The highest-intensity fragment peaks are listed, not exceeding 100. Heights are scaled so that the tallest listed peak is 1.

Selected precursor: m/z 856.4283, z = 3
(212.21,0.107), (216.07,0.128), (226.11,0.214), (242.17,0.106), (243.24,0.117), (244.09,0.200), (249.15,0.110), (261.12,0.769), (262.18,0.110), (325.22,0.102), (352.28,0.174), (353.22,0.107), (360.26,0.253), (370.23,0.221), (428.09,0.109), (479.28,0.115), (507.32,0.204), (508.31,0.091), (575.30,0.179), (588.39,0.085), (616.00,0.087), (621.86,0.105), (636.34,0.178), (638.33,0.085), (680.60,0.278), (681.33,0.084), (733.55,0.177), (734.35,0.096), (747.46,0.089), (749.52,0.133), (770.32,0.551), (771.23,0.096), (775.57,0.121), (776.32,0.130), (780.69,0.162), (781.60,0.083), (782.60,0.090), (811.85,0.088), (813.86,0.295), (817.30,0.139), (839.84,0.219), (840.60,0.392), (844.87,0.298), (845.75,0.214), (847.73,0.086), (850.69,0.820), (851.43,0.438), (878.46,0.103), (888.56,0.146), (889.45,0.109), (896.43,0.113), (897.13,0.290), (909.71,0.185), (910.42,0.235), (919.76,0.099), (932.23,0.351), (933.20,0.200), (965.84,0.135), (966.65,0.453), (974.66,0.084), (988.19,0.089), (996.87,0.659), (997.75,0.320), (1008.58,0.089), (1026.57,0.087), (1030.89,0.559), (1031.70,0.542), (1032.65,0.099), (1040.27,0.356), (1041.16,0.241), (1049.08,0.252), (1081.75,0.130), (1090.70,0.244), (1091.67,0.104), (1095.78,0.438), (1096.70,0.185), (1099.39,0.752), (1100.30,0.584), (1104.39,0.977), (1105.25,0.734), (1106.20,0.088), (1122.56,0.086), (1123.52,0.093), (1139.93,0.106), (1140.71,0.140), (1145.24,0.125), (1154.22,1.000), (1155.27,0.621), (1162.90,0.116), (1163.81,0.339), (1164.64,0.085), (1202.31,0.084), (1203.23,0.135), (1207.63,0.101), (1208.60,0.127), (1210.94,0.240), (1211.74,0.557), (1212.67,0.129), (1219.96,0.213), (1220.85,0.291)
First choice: KLQHELEEAEERADIAESQVNK as its M+1 isotope 25%
Neutral mass: 2566.263 Da (M+1 peak)
What each peak is:
b2	242.17
y2	261.12
b3-H2O	352.28
y3	360.26
b3	370.23
b4	507.32
b4 isotope	508.31
y5	575.30
y11++	616.00
b5	636.34
y12++	680.60
b6	749.52
y7	775.57
y14++	780.69
b13++	782.60
b14++	839.84
y15++	844.87
b7	878.46
y8	888.56
b15++	896.43
y16++	909.71
b16++	932.23
b17++	996.87
y18++	1030.89
b18++	1040.27
y19++	1099.39
b19++	1104.39
b10	1207.63

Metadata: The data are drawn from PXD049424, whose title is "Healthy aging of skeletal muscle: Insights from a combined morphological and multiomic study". Organism(s): Homo sapiens. Sample details: material: skeletal muscle biopsy; clinical group: healthy (no neuromuscular disorder); extract: whole tissue protein lysate, tryptic digest. The proteins underwent trypsin digestion. For these measurements the instrument was Orbitrap Fusion Lumos and fragmentation was done by HCD. MS2 resolution: low (0.5 m/z tolerance).